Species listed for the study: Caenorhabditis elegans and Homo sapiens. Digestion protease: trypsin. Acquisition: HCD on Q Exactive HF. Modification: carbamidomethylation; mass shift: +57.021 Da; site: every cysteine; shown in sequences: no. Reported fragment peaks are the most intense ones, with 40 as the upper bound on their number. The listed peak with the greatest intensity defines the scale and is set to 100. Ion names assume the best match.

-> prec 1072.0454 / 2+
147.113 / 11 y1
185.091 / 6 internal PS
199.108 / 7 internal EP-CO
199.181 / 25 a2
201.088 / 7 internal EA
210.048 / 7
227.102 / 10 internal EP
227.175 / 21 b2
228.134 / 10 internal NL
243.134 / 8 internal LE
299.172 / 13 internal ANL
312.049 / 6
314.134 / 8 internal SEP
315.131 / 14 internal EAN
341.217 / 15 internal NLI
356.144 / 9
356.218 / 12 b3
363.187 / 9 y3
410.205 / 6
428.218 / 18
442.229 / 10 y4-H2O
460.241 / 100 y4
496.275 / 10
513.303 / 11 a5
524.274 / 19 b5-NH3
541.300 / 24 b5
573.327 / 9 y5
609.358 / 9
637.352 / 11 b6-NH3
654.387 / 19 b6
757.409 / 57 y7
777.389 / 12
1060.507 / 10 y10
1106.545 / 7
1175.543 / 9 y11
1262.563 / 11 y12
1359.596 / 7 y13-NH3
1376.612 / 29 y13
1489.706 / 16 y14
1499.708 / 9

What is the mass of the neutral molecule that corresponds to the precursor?
2142.076 Da. Working: subtract the proton mass 1.00728 from the m/z, then multiply by 2.

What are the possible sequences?
ILEANLINSDSSEPSLPSEK (firm, 99%)

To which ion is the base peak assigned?
You are looking at y4 at m/z 460.241, which corresponds to the last 4 residues (PSEK), charge 1+.

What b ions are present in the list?
b2, b3, b5 and b6.

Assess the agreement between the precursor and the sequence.
Error +3.3 ppm vs. calculated m/z 1072.0419.